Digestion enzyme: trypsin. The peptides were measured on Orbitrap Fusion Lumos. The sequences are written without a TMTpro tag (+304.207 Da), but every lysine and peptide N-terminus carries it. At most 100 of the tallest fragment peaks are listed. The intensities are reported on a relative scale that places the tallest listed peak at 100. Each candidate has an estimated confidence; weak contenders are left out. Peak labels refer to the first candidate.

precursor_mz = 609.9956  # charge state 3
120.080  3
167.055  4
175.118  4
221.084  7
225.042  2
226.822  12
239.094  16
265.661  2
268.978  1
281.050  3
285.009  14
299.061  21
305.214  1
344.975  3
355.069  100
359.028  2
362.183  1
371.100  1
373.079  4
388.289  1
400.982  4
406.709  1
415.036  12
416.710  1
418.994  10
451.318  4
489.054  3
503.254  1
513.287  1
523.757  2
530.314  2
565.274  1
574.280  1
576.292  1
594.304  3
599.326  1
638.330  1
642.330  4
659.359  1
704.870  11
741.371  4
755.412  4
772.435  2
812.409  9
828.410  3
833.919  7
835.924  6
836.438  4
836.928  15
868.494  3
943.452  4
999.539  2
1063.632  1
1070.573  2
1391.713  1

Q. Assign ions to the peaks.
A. 175.118 -> y1 | 530.314 -> y4 | 265.661 -> y4^2+ | 659.359 -> y5 | 772.435 -> y6 | 704.870 -> y12^2+ | 594.304 -> b3 | 741.371 -> b4 | 812.409 -> b5 | 943.452 -> b6 | 513.287 -> y4-17 | 642.330 -> y5-17 | 755.412 -> y6-17 | 868.494 -> y7-17 | 999.539 -> y8-17 | 1070.573 -> y9-17 | 1391.713 -> y12-17 | 576.292 -> b3-18 | 120.080 -> imm F | 305.214 -> whole tag

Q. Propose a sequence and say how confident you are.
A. DSSFAMLLEAQRR
Certainty: 0.99

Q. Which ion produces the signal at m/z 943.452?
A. The m/z 943.452 peak is b6, meaning the first 6 residues (DSSFAM), charge 1+.

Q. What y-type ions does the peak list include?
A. y1, y4, y5, y6 and y12.